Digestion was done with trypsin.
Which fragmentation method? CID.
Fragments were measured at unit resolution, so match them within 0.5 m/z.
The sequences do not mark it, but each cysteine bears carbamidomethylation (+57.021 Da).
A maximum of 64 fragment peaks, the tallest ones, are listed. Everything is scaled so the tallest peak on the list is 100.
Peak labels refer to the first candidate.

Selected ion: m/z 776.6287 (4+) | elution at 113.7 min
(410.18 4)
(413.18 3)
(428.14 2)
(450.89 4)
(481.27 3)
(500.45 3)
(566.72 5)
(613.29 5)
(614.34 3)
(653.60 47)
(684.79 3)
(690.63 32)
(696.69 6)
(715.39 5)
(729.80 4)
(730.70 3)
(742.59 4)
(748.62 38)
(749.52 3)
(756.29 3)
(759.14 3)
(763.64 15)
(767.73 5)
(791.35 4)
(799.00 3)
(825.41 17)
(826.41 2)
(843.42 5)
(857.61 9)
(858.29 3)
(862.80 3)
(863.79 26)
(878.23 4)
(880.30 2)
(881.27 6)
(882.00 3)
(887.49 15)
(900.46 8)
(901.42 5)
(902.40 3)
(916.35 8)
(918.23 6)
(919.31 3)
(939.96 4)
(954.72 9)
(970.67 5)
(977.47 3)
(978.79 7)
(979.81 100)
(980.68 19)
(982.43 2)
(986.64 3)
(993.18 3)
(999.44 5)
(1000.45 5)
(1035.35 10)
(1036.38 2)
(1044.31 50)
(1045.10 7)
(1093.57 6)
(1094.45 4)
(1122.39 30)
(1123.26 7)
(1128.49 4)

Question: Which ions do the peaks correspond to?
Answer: 653.60 [y16^3] | 690.63 [y17-18^3] | 748.62 [y19^3] | 799.00 [y13^2] | 825.41 [y21^3] | 857.61 [y22-18^3] | 887.49 [y23^3] | 900.46 [b9-18] | 918.23 [b9] | 919.31 [b9+i] | 954.72 [y25^3] | 979.81 [y16^2] | 999.44 [b10-18] | 1035.35 [y17-18^2 or y17-17^2] | 1044.31 [y17^2] | 1122.39 [y19^2] | 1128.49 [b11-18]

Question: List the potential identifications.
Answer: QNDSADTEGVEPTYHVLDLQNVLR(+10)EDK(+8), 99%

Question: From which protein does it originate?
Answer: Aspartyl/glutamyl-tRNA(Asn/Gln) amidotransferase subunit C (gatC, A6QIC9), residues 41 to 67.